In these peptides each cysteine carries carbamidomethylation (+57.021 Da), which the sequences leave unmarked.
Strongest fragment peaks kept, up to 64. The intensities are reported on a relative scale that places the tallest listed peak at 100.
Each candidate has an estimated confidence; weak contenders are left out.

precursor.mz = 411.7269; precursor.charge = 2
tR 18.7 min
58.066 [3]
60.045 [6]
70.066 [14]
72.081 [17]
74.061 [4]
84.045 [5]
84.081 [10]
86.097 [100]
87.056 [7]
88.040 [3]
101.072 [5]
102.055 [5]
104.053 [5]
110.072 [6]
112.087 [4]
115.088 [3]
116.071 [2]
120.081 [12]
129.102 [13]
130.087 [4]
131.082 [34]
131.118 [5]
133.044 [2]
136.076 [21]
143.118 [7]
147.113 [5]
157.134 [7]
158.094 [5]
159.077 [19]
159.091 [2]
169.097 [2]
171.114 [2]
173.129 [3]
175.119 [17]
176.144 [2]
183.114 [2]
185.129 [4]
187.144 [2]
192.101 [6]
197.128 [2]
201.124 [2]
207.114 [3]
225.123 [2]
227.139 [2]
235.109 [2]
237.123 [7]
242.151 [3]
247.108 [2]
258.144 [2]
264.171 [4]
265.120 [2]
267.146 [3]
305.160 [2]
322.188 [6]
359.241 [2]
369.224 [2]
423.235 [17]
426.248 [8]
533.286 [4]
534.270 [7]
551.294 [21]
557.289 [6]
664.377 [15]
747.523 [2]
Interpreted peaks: 60.045: a(1) | 74.061: T immonium | 84.045: Q-17 immonium | 86.097: L/I immonium | 101.072: Q immonium | 112.087: R-17 immonium | 120.081: F immonium | 131.082: a(2) | 157.134: internal AL-28 | 158.094: y(1)-17 | 159.077: b(2) | 175.119: y(1) | 185.129: internal AL | 242.151: internal LQ | 267.146: y(4)-18^2 | 305.160: y(2)-17 | 322.188: y(2) | 423.235: y(3) | 533.286: y(4)-18 | 534.270: y(4)-17 | 551.294: y(4) | 664.377: y(5)
Peptide matches:
1. SALQTFR, 0.99
Formula: C36H59N11O11; Share of listed intensity explained: 60%; Cleavages seen: 5 of 6

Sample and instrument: Species of origin: Toxoplasma gondii RH. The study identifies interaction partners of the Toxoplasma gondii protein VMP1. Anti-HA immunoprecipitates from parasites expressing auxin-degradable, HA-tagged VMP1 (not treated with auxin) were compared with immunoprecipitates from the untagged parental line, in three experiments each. Conditions of this sample: strain: RH TIR1; material: tachyzoites grown in human foreskin fibroblasts; genotype: VMP1 auxin-inducible degron, HA-tagged; treatment: no auxin (IAA); time: 48 h post-infection; extract: anti-HA immunoprecipitate. Protease for the digest: trypsin. Tandem mass spectra were obtained on Q Exactive HF by means of HCD fragmentation.